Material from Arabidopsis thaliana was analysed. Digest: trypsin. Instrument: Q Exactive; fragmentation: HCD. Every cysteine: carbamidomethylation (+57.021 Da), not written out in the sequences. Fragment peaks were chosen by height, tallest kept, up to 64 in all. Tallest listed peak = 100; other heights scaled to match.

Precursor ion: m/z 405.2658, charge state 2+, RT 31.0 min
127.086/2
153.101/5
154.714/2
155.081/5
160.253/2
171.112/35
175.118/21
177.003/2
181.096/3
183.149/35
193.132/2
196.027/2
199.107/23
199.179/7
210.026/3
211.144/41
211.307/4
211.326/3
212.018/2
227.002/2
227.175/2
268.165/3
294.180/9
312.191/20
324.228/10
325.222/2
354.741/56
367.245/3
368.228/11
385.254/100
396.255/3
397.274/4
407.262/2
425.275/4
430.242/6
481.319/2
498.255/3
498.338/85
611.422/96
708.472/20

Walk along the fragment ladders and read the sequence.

Taking the precursor at m/z 405.2658 with its charge of 2+, we get a neutral mass of 808.517 Da.

Reading from the C-terminal end, the y series starts at water plus a proton (19.018):
y1 175.118: +156.100 = R
y3 385.254: +210.136 = possibly L/I + P (order not shown)
y4 498.338: +113.084 = L/I
y5 611.422: +113.084 = L/I
y6 708.472: +97.050 = P
The last y ion falls 101.05 short of MH+, which corresponds to T

Beginning at a proton (1.007), read the b ions from the N-terminus:
b2 199.107: +198.100 = possibly P + T (order not shown)
b3 312.191: +113.084 = L/I
b4 425.275: +113.084 = L/I
How far from the last b ion to MH+ minus water? 366.24 = a gap of unknown composition

Partial sequence: TPLL[gap 210.136]R. Each L may be isoleucine.

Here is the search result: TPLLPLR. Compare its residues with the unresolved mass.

210.136 = PL (calculated 210.137)
Calculated mass 808.517 Da; observed 808.517 Da.

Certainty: 0.99
Ion assignments: y1 = 175.118; y3 = 385.254; y4 = 498.338; y5 = 611.422; y6 = 708.472; y6(2+) = 354.741; b2 = 199.107; b3 = 312.191; b4 = 425.275; y3-18 = 367.245; y3-17 = 368.228; b2-18 = 181.096; b3-18 = 294.180; b4-18 = 407.262; a2 = 171.112; prec-18(2+) = 396.255; internal-PL-28 = 183.149; internal-LL-28 = 199.179; internal-PL = 211.144; internal-LL = 227.175; internal-PLL = 324.228